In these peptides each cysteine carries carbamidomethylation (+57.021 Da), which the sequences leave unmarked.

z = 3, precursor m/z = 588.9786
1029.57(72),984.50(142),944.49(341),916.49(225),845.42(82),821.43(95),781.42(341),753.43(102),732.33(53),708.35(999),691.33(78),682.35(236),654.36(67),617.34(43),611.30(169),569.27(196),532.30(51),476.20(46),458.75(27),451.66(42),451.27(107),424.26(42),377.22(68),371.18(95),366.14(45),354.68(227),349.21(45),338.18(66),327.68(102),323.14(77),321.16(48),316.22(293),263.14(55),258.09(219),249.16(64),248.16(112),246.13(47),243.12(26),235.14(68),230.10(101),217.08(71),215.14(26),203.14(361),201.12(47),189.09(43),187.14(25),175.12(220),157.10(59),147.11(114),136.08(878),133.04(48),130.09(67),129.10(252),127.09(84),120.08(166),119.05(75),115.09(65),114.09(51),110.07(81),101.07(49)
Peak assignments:
m/z 127.09: a(2)
m/z 133.04: immonium C(cam)
m/z 136.08: immonium Y
m/z 175.12: y(1)
m/z 230.10: internal PC-28
m/z 235.14: internal VY-28
m/z 258.09: internal PC
m/z 263.14: internal VY
m/z 321.16: y(2)-17
m/z 338.18: y(2)
m/z 354.68: y(5)(2+)
m/z 371.18: internal LPC
m/z 451.27: y(3)
m/z 569.27: b(5)
m/z 611.30: y(4)
m/z 654.36: a(6)
m/z 682.35: b(6)
m/z 691.33: y(5)-17
m/z 708.35: y(5)
m/z 753.43: a(7)
m/z 781.42: b(7)
m/z 821.43: y(6)
m/z 916.49: a(8)
m/z 944.49: b(8)
m/z 984.50: y(7)
Putative peptide: GPREEIVYLPCIYR
Chance of being right: 99%
Mods: only the fixed ones | Mass error: +6.3 ppm | Backbone bonds with an ion: 9 of 13 | Protein: Methanethiol oxidase (SELENBP1, F7CI32) | Organism: Equus caballus | Stretches of unproven order: G1-E5

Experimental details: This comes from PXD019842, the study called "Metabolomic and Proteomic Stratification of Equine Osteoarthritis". Origin (species): Equus caballus. Sample details: material: synovial fluid; extract: ProteoMiner depleted. Digestion: trypsin. MS instrument: Q Exactive.